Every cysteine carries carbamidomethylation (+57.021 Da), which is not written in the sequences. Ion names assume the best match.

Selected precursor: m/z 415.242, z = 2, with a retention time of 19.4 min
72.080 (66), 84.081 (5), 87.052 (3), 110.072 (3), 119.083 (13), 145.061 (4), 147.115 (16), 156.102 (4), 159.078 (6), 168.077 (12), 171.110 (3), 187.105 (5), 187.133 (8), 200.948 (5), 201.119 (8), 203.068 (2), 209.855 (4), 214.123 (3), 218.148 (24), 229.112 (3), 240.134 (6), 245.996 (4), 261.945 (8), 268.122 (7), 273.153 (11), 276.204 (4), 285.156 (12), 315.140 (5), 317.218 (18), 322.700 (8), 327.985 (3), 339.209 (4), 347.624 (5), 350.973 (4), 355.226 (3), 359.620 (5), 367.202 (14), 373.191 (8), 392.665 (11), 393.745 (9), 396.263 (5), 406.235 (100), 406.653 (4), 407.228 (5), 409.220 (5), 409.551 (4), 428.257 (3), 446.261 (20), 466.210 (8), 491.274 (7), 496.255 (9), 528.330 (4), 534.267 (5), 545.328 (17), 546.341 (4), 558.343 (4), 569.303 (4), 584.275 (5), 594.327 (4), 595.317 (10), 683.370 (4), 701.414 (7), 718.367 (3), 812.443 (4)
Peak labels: imm V = 72.08, imm K-NH3 = 84.08, y(1) = 147.12, b(2)-H2O = 168.08, internal-VA = 171.11, y(2) = 218.15, b(3) = 285.16, y(3) = 317.22, y(6) 2+ = 322.70, b(4)-NH3 = 367.20, precursor-H2O 2+ = 406.24, y(4)-H2O = 428.26, y(4) = 446.26, y(5) = 545.33, b(6)-H2O = 594.33, b(6)-NH3 = 595.32, b(7) = 683.37, y(7) = 701.41
Proposed sequence: QGVVEVAK 0.99
Modifications: none; Share of listed intensity explained: 58%; Cleavages seen: 7 of 7; Protein: Proteasome subunit alpha type (L484_013680, W9QQK4); Protein positions: 188-195; Neutral mass: 828.469 Da

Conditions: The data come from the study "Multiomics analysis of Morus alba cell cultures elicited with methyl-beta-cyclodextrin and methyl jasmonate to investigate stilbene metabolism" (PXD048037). Source species: Morus alba. Sample conditions: material: suspension culture cells; extract: total protein, phenol extraction, tryptic digest. The protease used was trypsin. Instrument: 6550 iFunnel Q-TOF LC/MS; fragmentation: CID.